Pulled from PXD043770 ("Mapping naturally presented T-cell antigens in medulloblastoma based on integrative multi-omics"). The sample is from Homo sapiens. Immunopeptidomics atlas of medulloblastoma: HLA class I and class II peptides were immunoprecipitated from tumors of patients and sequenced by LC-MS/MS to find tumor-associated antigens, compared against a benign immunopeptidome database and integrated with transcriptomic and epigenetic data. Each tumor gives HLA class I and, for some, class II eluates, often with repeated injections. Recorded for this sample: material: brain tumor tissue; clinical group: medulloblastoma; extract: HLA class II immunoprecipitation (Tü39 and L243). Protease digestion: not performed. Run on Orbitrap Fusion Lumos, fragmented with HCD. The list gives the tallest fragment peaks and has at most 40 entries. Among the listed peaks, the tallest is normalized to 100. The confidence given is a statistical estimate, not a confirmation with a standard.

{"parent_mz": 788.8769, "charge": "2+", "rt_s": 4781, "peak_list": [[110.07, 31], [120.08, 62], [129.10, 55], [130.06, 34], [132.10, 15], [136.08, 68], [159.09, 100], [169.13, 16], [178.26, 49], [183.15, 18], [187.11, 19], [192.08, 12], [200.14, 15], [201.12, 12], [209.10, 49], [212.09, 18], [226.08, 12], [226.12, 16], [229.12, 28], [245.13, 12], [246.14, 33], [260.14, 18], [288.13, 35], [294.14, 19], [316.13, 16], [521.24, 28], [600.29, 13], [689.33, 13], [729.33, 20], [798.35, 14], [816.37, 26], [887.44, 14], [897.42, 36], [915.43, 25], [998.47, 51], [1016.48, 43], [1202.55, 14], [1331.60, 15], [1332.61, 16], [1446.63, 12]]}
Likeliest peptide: AHPFFESVTWENL (almost certain)
Mods: none; Theoretical neutral mass: 1575.7358 Da; Explained intensity: 68%; Bonds covered: 9 of 12; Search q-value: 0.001; Measured neutral mass: 1575.739 Da
Peaks accounted for: 159.09 [immonium W], 120.08 [immonium F], 998.47 [b9-H2O+], 209.10 [b2+], 1016.48 [b9+], 897.42 [b8-H2O+], 288.13 [internal TW], 246.14 [y2+], 110.07 [immonium H], 229.12 [y2-NH3+], 521.24 [internal PFFE], 816.37 [b7+], 915.43 [b8+], 729.33 [b6+], 187.11 [internal SV], 260.14 [internal TW-CO], 1332.61 [b11+ 13C], 316.13 [internal WE], 132.10 [y1+], 1331.60 [b11+], 1202.55 [b10+], 798.35 [b7-H2O+], 887.44 [a8+], 600.29 [b5+], 201.12 [internal VT], 245.13 [internal PF]